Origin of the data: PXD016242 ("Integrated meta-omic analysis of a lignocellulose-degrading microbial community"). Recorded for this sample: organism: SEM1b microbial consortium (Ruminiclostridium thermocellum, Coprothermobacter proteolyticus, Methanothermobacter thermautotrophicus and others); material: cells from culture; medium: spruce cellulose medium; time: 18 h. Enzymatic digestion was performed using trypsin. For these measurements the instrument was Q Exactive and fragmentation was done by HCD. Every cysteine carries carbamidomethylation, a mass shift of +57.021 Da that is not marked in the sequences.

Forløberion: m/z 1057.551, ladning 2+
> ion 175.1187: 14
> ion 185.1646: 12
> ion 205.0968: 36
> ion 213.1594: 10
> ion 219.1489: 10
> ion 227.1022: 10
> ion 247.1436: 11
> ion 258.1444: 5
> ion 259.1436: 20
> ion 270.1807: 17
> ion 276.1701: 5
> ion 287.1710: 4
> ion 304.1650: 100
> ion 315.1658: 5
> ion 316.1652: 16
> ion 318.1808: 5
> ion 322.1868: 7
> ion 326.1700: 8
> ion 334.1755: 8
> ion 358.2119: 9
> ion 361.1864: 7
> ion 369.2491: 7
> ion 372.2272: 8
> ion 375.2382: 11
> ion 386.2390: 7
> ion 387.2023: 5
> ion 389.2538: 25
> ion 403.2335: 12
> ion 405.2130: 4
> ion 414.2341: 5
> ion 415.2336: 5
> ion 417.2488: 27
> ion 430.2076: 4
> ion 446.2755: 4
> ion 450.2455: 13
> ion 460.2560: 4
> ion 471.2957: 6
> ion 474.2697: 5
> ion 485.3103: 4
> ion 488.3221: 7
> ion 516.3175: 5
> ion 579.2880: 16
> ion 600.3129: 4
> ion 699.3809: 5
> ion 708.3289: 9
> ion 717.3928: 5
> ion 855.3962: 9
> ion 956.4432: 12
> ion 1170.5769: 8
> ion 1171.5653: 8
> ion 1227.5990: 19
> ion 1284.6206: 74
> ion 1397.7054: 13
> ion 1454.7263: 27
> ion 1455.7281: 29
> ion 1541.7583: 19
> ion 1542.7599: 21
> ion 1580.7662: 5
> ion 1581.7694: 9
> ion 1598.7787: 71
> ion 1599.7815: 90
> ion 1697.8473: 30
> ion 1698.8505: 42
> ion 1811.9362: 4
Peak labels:
* 175.1187 = y(1)
* 322.1868 = y(2)
* 450.2455 = y(3)
* 579.2880 = y(4)
* 708.3289 = y(5)
* 855.3962 = y(6)
* 956.4432 = y(7)
* 1170.5769 = y(9)
* 1227.5990 = y(10)
* 1284.6206 = y(11)
* 1397.7054 = y(12)
* 1454.7263 = y(13)
* 1541.7583 = y(14)
* 1598.7787 = y(15)
* 1697.8473 = y(16)
* 205.0968 = b(2)
* 304.1650 = b(3)
* 417.2488 = b(4)
* 516.3175 = b(5)
* 717.3928 = b(8)
* 1580.7662 = y(15)-H2O
* 699.3809 = b(8)-H2O
* 276.1701 = a(3)
* 389.2538 = a(4)
* 488.3221 = a(5)
* 185.1646 = int(VI-CO)
* 213.1594 = int(VI)
* 258.1444 = int(SGI)
* 270.1807 = int(GVI)
* 315.1658 = int(GSGI)
* 369.2491 = int(GVIV)
* 1455.7281 = y(13) 13C
* 1542.7599 = y(14) 13C
* 1581.7694 = y(15)-H2O 13C
* 1599.7815 = y(15) 13C
* 1698.8505 = y(16) 13C
Rank 1: FGVIVGSGIGGITTFEEQFR 99%
Modified residues: none
Bonds covered: 17 of 19
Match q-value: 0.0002
From protein: 3-oxoacyl-[acyl-carrier-protein] synthase 2 (Cthe_0932, A3DDY7)
Organism: Acetivibrio thermocellus
Order not shown by the fragments: F1-G2, I12-T13